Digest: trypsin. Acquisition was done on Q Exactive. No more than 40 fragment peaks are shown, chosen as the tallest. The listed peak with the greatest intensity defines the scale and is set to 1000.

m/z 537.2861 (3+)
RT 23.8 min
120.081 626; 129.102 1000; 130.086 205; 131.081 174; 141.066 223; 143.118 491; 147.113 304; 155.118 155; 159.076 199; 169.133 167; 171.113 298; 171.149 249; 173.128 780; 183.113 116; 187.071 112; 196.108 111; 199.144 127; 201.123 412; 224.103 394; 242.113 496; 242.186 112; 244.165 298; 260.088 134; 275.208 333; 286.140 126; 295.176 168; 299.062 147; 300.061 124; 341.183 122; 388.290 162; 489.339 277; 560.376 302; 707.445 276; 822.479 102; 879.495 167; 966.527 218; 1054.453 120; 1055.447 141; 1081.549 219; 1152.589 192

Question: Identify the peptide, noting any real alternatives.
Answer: GTTVVADSGDFATIKK [very strong, 99%]

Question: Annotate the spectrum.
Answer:
mz,ion
129.102,y1-H2O
173.128,int(TV-CO)
120.081,immonium F
242.113,b3-H2O
143.118,int(VA-CO)
201.123,int(TV)
275.208,y2
147.113,y1
560.376,y5
171.113,int(VA)
489.339,y4
707.445,y6
171.149,int(VV-CO)
141.066,b2-H2O
1081.549,y10
966.527,y9
130.086,y1-NH3
159.076,b2
1152.589,y11
131.081,a2
879.495,y8
388.290,y3
260.088,int(DSG)
199.144,int(VV)
286.140,int(VAD)
341.183,b4-H2O
183.113,int(TV-H2O)
242.186,int(IK)
187.071,int(AD)
822.479,y7

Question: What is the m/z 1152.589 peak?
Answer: At m/z 1152.589: y11, corresponding to the last 11 residues (ADSGDFATIKK), charge 1+.

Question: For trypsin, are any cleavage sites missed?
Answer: Missed cleavages: 1; C-terminal to K15.

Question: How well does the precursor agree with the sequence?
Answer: With a calculated m/z of 537.2859, the error comes to +0.4 ppm.